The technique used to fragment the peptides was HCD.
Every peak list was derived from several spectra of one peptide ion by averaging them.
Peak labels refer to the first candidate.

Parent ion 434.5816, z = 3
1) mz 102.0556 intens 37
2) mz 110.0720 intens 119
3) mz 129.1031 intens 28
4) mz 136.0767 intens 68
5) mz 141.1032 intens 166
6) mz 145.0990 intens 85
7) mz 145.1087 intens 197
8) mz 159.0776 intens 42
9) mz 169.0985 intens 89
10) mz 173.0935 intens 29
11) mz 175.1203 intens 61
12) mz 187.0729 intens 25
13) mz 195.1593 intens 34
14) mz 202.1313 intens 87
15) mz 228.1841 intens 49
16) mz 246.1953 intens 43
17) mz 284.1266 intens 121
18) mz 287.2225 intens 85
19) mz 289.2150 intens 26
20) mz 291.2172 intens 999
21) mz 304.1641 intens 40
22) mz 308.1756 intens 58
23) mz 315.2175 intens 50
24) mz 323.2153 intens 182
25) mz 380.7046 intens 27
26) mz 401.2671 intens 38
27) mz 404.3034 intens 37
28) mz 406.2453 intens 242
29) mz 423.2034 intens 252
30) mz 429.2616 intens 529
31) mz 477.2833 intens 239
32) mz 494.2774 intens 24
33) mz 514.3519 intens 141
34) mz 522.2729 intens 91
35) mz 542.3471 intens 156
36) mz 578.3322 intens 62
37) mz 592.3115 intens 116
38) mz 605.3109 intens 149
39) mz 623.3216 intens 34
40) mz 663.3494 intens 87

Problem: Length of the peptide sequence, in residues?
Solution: The peptide is 11 residues long.

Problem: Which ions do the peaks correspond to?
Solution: {"141.10": "PA-28 internal", "145.11": "intact tag", "159.08": "AD-28 internal", "169.10": "PA internal", "187.07": "AD internal", "202.13": "b1", "284.13": "PAD internal", "287.22": "a2", "291.22": "y1", "315.22": "b2", "380.70": "y6^2+", "401.27": "a4", "406.25": "y2", "429.26": "b4", "477.28": "y3", "514.35": "a5", "542.35": "b5", "592.31": "y4", "663.35": "y5"}

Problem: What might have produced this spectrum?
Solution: (itraq4)-GIGGIPADADK(itraq4)
Chance of being right: 99%

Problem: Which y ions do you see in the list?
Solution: y1, y2, y3, y4, y5 and y6.